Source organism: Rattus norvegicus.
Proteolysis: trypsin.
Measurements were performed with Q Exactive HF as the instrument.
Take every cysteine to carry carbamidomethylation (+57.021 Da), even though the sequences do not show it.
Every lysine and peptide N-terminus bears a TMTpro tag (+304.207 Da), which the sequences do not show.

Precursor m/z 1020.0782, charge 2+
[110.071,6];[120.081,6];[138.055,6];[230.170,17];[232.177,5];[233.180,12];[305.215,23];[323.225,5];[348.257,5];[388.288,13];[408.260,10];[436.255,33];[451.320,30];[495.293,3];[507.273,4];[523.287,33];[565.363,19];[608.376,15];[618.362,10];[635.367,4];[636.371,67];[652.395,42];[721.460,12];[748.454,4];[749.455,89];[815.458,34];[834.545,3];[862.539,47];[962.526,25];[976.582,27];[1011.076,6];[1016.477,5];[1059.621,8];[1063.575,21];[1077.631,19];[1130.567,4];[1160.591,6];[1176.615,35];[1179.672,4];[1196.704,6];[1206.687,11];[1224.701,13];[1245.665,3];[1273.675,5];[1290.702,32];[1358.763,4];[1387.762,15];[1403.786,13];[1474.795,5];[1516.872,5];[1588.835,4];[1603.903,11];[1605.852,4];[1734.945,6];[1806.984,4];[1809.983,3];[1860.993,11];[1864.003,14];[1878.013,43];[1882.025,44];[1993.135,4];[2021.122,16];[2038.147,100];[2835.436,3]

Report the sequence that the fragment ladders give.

In neutral form, the 2+ precursor at m/z 1020.0782 has a mass of 2038.142 Da.

Stepping through the y ions from the C-terminus, beginning from water plus a proton (19.018):
y1 451.320: +432.302 = K(+304.21)
y2 565.363: +114.043 = N
y3 652.395: +87.032 = S
y4 815.458: +163.063 = Y
y5 962.526: +147.068 = F
y6 1063.575: +101.049 = T
y8 1290.702: +227.127 = a gap that could be A + R, or L/I + N, or Q + V
y9 1403.786: +113.084 = L/I
y10 1516.872: +113.086 = L/I
y11 1603.903: +87.031 = S
Gap between the last y ion and the whole peptide (MH+): 435.25 = M with the terminal +304.21

Start at 1.007 (a proton) and follow the b series from the N-terminus:
b1 436.255: +435.248 = M with the terminal +304.21
b2 523.287: +87.032 = S
b3 636.371: +113.084 = L/I
b4 749.455: +113.084 = L/I
b5 862.539: +113.084 = L/I
b6 976.582: +114.043 = N
b7 1077.631: +101.049 = T
b8 1224.701: +147.070 = F
b9 1387.762: +163.061 = Y
b10 1474.795: +87.033 = S
b11 1588.835: +114.040 = N
Taking water and the last b ion from MH+ leaves 432.30 = K(+304.21)

The peptide MSLIINTFYSNK is the match, with a theoretical mass of 2038.142 Da. Telling L from I takes more than these masses.

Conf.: 0.99
What each peak is: immonium F 120.081 | intact tag 305.215 | a1 408.260 | b1 436.255 | y1 451.320 | a2 495.293 | b2 523.287 | y2 565.363 | a3 608.376 | b3-18 618.362 | y3-17 635.367 | b3 636.371 | y3 652.395 | a4 721.460 | b4 749.455 | y4 815.458 | a5 834.545 | b5 862.539 | y5 962.526 | b6 976.582 | precursor-18^2 1011.076 | b7-18 1059.621 | y6 1063.575 | b7 1077.631 | y7-17 1160.591 | a8 1196.704 | b8-18 1206.687 | b8 1224.701 | y8-17 1273.675 | y8 1290.702 | b9 1387.762 | y9 1403.786 | b10 1474.795 | y10 1516.872 | b11 1588.835 | y11 1603.903